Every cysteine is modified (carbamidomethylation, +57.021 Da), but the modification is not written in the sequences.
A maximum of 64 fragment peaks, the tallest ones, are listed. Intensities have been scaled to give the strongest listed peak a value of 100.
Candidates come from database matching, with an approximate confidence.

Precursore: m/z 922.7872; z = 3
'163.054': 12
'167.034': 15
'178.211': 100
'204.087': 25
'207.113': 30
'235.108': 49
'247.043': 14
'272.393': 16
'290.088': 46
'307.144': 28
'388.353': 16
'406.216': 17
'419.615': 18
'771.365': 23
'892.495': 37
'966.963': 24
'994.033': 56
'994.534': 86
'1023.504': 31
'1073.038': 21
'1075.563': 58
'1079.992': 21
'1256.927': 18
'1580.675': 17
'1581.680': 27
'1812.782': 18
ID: YAATSQVLLASKDVM[Oxidation]QGTDEHVVCK 0.90
Mods: oxidation on M15; Elemental formula: C117H192N32O41S2; Calculated mass: 2765.3364 Da; Mass error: +1.2 ppm; Bonds covered: 6 of 24; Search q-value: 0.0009
Ion assignments:
'163.054': 12 = none
'167.034': 15 = none
'178.211': 100 = none
'204.087': 25 = none
'207.113': 30 = a2
'235.108': 49 = b2
'247.043': 14 = none
'272.393': 16 = none
'290.088': 46 = none
'307.144': 28 = y2
'388.353': 16 = none
'406.216': 17 = y3
'419.615': 18 = none
'771.365': 23 = none
'892.495': 37 = none
'966.963': 24 = y17++
'994.033': 56 = none
'994.534': 86 = none
'1023.504': 31 = y18++
'1073.038': 21 = y19++
'1075.563': 58 = none
'1079.992': 21 = none
'1256.927': 18 = none
'1580.675': 17 = none
'1581.680': 27 = none
'1812.782': 18 = none

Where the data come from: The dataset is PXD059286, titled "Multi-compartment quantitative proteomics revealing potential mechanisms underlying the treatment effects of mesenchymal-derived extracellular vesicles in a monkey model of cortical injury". Species sampled: Macaca mulatta. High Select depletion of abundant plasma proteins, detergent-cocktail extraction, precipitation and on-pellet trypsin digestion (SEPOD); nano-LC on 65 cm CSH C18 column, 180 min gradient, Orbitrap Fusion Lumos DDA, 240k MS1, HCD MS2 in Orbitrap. Recorded for this sample: material: depleted plasma; health: cortical injury of primary motor cortex; time: 14 days after injury (before second infusion). Protein digestion was performed with trypsin. Spectra were acquired by HCD fragmentation; the instrument was Orbitrap Fusion Lumos.